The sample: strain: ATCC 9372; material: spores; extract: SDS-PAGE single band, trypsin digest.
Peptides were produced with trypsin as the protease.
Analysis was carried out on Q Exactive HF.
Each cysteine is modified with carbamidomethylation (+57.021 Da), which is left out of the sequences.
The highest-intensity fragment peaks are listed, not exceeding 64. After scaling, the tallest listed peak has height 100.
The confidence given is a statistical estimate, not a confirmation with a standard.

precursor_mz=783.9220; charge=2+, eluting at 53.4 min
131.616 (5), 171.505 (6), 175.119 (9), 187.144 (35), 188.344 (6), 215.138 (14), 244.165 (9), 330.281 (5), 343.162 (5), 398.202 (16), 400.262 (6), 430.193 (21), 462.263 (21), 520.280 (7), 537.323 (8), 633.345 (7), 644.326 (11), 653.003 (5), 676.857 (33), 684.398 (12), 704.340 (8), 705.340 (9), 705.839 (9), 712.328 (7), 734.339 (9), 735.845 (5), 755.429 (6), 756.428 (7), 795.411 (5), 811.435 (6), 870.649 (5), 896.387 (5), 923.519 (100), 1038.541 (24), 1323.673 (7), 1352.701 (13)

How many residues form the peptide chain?
A total of 15 residues.

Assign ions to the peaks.
244.165	y2 +PK
400.262	y3 +R
537.323	y4 +H
684.398	y5 +F
755.429	y6 +A
923.519	y8 +PA
462.263	y8++
1038.541	y9 +D
633.345	y12++ +GGI
1352.701	y13 +S
676.857	y13++
215.138	b2 +TL
644.326	b7
1323.673	b13
398.202	b5-H2O
187.144	a2
343.162	int(GGID)

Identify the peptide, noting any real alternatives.
TLSGGIDPAAFHRPK (confidence 0.99)

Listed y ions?
y2, y3, y4, y5, y6, y8, y9, y12 and y13.

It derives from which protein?
Transcription termination factor Rho (rho, A0ABM5M231), residues 283 to 297.